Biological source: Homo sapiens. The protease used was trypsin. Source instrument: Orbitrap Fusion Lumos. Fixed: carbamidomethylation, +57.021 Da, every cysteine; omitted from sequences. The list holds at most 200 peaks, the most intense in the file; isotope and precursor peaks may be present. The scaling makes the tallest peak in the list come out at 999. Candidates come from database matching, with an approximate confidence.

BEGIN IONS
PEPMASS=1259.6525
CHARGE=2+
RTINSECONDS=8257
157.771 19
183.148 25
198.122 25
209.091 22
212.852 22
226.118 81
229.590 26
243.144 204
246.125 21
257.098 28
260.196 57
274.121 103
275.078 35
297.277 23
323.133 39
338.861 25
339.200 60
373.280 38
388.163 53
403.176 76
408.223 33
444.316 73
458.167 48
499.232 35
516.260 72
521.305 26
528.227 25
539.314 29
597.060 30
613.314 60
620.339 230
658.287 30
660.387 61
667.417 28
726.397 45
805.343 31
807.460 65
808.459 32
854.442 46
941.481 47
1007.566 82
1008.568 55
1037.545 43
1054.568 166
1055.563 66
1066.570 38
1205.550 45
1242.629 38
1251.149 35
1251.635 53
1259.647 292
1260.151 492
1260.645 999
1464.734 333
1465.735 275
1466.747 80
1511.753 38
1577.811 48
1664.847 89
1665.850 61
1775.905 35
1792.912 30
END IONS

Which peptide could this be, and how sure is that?
LCNKPIQSLPNMDSIFSEALLK [99%]

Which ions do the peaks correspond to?
1260.645 [parent++ M+2], 1260.151 [parent++ M+1], 1464.734 [y13], 1259.647 [parent++], 1465.735 [y13 M+1], 243.144 [NK internal], 1054.568 [b9], 274.121 [b2], 1664.847 [y15], 1007.566 [y9], 1466.747 [y13 M+2], 403.176 [CNK internal], 444.316 [y4], 516.260 [b4], 1055.563 [b9 M+1], 807.460 [y7], 1665.850 [y15 M+1], 660.387 [y6], 339.200 [PIQ internal], 613.314 [b5], 260.196 [y2], 1008.568 [y9 M+1], 388.163 [b3], 458.167 [PNMD internal], 1577.811 [y14], 941.481 [b8], 854.442 [b7], 726.397 [b6], 1037.545 [b9-NH3], 373.280 [y3], 1775.905 [y16-NH3], 499.232 [b4-NH3], 1251.149 [parent-NH3++], 275.078 [CN internal], 808.459 [y7 M+1], 658.287 [PNMDSI internal], 1792.912 [y16], 539.314 [PIQSL internal], 246.125 [a2]

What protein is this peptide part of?
Peroxisomal bifunctional enzyme (EHHADH, Q08426), residues 198 to 219.

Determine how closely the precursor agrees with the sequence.
Calculated m/z 1259.6558 implies an error of -2.6 ppm.